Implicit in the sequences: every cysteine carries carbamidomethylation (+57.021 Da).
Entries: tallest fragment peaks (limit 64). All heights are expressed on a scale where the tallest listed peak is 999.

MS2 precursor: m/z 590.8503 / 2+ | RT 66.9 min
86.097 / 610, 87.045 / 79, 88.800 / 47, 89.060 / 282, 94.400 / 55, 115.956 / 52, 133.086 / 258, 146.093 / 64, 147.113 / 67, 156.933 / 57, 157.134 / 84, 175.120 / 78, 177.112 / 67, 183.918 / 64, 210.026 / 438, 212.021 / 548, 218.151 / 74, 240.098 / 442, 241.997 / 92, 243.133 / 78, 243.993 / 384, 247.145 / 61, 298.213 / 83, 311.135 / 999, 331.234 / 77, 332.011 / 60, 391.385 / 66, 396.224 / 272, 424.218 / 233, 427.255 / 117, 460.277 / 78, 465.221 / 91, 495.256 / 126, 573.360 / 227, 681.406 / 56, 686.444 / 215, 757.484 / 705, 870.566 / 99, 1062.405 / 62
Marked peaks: 147.113 = y1, 218.151 = y2, 331.234 = y3, 460.277 = y4, 573.360 = y5, 686.444 = y6, 757.484 = y7, 870.566 = y8, 240.098 = b2, 311.135 = b3, 424.218 = b4, 495.256 = b5, 396.224 = a4, 243.133 = LE internal, 298.213 = IAI internal, 427.255 = AILE internal, 86.097 = L/I immonium
Leading candidate: (-17.03)-QQAIAILELAK (99%)
Theoretical neutral mass: 1179.6863 Da | Explained intensity: 60% | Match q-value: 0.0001 | Protein: Ssl8008 protein (ssl8008, Q6ZE84) | Protein positions: 54-64 | Taxon: Synechocystis sp. | Measured neutral mass: 1179.686 Da | Order not fixed by the main ion series: Q1-Q2

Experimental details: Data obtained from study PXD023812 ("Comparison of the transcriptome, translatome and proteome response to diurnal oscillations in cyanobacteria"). Sample organism: Synechocystis sp. PCC 6803 substr. GT-I. Proteolysis: trypsin. These are HCD spectra acquired on Q Exactive HF.